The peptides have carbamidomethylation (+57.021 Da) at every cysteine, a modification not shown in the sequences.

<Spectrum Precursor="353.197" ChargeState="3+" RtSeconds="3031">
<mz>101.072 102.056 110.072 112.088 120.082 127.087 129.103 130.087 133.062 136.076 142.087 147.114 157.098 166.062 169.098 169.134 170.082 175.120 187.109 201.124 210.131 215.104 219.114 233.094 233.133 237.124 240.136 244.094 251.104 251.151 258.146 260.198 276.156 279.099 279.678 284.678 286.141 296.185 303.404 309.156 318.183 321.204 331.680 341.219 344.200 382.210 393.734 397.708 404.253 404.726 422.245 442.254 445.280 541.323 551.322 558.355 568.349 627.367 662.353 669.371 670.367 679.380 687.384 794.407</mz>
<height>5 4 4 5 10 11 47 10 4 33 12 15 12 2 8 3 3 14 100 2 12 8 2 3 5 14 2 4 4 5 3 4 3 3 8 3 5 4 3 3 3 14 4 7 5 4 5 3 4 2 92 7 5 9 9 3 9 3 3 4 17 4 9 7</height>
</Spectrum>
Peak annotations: Q immonium (101.072) | E immonium (102.056) | R-17 immonium (112.088) | internal VG-28 (129.103) | internal VG (157.098) | y1 (175.120) | a2 (187.109) | b2 (215.104) | y4^2 (279.678) | internal GVE (286.141) | y5^2 (344.200) | y6^2 (393.734) | y7^2 (422.245) | y3-17 (442.254) | y4-17 (541.323) | y4 (558.355) | y5-17 (670.367)
Proposed peptides:
1. DVGVEVQRR, 99%
Elemental formula: C43H76N16O15
Monoisotopic mass: 1056.5676 Da
Matched intensity: 54%
Protein match: aldehyde dehydrogenase (NAD(+)) (Aldh7A1, Q8SXQ1)
Likely also present: TYDQFKEK, charge 3, m/z 353.51; its peaks: y1 (147.114) | y2 (276.156) | y3 (404.253) | y4 (551.322) | y5 (679.380) | y6 (794.407)

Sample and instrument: Source organism: Drosophila melanogaster. Proteins were subjected to digestion with trypsin. Ion dissociation was performed by HCD.